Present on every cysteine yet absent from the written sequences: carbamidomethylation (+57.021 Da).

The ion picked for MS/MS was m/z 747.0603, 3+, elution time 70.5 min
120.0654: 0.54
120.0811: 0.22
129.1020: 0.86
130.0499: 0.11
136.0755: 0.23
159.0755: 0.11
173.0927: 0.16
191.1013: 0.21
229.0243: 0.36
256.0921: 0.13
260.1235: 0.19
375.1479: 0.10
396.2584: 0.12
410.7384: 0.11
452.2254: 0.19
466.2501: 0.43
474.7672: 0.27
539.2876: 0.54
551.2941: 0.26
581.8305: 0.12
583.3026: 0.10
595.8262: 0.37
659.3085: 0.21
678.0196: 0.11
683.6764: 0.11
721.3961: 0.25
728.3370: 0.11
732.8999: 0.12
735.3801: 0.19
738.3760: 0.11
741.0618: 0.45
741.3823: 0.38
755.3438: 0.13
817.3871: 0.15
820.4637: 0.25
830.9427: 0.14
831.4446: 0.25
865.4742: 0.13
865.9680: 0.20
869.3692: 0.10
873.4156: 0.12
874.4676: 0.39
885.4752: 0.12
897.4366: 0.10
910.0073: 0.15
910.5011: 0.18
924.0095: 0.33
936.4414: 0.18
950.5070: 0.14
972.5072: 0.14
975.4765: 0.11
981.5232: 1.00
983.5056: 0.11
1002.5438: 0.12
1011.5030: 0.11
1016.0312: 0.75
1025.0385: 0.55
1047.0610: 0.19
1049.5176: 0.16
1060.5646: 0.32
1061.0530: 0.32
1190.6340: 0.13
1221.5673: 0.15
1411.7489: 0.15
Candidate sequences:
- KEGHVGLVQELLGRGSSVDSAT: 99%
Mods: none
Mass error: -0.6 ppm
Bonds covered: 13 of 21
Species: Homo sapiens
Observed mass: 2238.159 Da
Peak identities:
- 120.0654: y1
- 159.0755: int. SA
- 173.0927: y2-H2O
- 191.1013: y2
- 260.1235: y3-H2O
- 375.1479: y4-H2O
- 410.7384: b8++
- 452.2254: b4
- 466.2501: b9-NH3++
- 474.7672: b9++
- 539.2876: b10++
- 551.2941: b5
- 595.8262: b11++
- 721.3961: b7
- 741.0618: p-H2O+++
- 741.3823: p-NH3+++
- 820.4637: b8
- 865.4742: b17-H2O++
- 865.9680: b17-NH3++
- 874.4676: b17++
- 885.4752: y18-H2O++
- 924.0095: b18++
- 936.4414: y10
- 972.5072: b19-H2O++
- 981.5232: b19++
- 1016.0312: b20-H2O++
- 1025.0385: b20++
- 1049.5176: y11
- 1060.5646: b21++
- 1190.6340: b11

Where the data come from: organism=Homo sapiens. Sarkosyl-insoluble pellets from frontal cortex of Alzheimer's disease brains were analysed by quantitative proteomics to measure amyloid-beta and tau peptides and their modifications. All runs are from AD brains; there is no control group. Experimental condition: material: frontal cortex; clinical group: Alzheimer's disease. The enzyme used for digestion was Lys-N. MS instrument: Orbitrap Eclipse | fragmentation: HCD.